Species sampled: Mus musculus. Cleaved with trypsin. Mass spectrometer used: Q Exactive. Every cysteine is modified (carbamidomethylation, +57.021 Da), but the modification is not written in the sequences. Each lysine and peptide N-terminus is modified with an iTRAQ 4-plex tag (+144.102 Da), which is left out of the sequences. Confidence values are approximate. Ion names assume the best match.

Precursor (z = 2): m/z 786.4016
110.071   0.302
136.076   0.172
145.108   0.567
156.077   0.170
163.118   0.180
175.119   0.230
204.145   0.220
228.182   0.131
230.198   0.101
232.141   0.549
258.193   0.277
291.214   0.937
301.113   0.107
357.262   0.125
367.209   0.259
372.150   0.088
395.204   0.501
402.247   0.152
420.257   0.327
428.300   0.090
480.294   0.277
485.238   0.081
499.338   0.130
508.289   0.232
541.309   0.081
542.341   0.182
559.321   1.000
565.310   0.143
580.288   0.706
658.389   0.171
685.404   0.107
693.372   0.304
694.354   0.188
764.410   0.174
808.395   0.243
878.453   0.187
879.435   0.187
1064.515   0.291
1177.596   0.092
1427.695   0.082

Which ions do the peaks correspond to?
291.21 y1, 580.29 y3, 145.11 whole tag, 232.14 b1, 395.20 b2, 420.26 y2, 693.37 y4, 1064.52 y8, 480.29 a3, 367.21 a2, 808.40 b6, 508.29 b3, 204.15 a1, 694.35 b5, 878.45 y6, 879.44 b7, 764.41 y5, 136.08 Imm-Y, 402.25 y2-H2O, 565.31 b4, 301.11 internal GEN, 1177.60 y9, 372.15 internal GENA

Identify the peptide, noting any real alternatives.
SYLGENALCEK, probability 0.99